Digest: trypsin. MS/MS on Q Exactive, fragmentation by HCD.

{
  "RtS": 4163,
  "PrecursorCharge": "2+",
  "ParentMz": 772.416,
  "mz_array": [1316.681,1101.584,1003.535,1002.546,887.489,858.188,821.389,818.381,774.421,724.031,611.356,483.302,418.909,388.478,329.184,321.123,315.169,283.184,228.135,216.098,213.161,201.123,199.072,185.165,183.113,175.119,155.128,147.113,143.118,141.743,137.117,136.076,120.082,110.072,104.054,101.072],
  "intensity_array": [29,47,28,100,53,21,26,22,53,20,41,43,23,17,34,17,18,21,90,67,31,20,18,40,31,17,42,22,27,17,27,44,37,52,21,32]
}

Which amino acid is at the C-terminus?
That is lysine (K).

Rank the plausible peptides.
LNTNVDLYQSLQK(+8.01) 99%

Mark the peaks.
101.072 imm. Q | 136.076 imm. Y | 137.117 y1-H2O | 155.128 y1 | 183.113 internal SL-H2O | 201.123 internal SL | 216.098 internal NT | 228.135 b2 | 283.184 y2 | 329.184 b3 | 483.302 y4 | 611.356 y5 | 774.421 y6 | 1002.546 y8 | 1101.584 y9 | 1316.681 y11